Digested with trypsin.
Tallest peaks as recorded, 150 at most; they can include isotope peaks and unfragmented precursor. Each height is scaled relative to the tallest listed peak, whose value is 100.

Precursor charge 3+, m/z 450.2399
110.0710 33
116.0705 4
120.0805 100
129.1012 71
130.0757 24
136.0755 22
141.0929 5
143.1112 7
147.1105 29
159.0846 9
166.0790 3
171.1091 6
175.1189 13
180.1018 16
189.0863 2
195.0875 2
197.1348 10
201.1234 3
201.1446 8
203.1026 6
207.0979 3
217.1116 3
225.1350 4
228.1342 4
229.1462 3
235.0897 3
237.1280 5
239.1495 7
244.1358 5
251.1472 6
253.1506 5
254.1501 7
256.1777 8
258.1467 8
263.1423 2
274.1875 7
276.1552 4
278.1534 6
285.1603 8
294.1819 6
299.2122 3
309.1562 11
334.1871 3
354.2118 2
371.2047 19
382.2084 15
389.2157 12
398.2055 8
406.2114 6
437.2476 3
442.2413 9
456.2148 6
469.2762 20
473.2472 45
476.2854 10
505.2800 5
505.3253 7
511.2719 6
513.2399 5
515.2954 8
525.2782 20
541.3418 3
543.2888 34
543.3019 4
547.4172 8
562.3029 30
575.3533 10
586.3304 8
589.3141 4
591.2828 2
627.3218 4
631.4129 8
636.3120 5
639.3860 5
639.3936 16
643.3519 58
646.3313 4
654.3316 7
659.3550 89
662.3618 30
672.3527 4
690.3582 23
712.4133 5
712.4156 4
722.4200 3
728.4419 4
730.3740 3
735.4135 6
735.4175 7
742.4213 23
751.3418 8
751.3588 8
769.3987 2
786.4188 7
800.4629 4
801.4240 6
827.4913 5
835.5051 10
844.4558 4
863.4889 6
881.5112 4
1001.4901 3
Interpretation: VRN[Deamidated]ATFPGVQMK
Probability: 99%
Modifications: deamidation on N3 | Formula: C59H97N17O17S | Calculated monoisotopic mass: 1347.6969 Da | Observed mass: 1347.698 Da | Residues the ladder does not order: V1-R2
Peak annotations:
b2-NH3++: 120.0805
y1-H2O+: 129.1012
y1+: 147.1105
b2-NH3+: 239.1495
int PGV: 254.1501
b2+: 256.1777
b5-H2O++: 263.1423
y2+: 278.1534
b3+: 371.2047
int PGVQ: 382.2084
y3+: 406.2114
b4+: 442.2413
y4+: 505.2800
a5+: 515.2954
b5-H2O+: 525.2782
b5+: 543.2888
y5+: 562.3029
y6+: 659.3550
a6+: 662.3618
b6-H2O+: 672.3527
b6+: 690.3582
b7-H2O+: 769.3987